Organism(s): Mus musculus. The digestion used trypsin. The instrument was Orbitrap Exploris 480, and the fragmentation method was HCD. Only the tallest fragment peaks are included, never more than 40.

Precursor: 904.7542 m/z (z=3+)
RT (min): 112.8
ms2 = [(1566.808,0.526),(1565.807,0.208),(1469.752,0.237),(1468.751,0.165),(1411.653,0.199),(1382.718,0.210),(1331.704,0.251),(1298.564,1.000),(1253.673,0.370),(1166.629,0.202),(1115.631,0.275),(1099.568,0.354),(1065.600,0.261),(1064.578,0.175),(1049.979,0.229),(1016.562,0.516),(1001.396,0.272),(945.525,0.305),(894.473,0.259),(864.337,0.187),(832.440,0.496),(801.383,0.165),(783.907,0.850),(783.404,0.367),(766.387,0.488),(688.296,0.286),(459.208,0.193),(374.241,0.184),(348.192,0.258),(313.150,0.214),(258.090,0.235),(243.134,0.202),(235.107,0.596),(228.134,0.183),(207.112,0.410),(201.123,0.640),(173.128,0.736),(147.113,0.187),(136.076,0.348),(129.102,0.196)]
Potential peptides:
* SLLDGQPC[Carbamidomethyl]STELLPTVHC[Carbamidomethyl]YC[Carbamidomethyl]FSK 90%
Monoisotopic mass: 2711.2393 Da
Precursor error: +0.5 ppm
Cleavages seen: 7 of 22
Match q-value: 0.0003
Protein match: tRNA (guanine(37)-N(1))-methyltransferase (Trmt5, Q9D0C4)
Position in protein: 394-416
Protein's organism: Mus musculus
Order taken from the database: S1-L2, L3-Q6, P7-L12, P14-V16, C18-S22
What each peak is: y10 1298.564, a2 173.128, b2 201.123, imm(Y) 136.076, PC[Carbamidomethyl]STEL internal 688.296, y7 1001.396, y17^2 1049.979, y11 1411.653, y1-H2O 129.102, y1 147.113, y6 864.337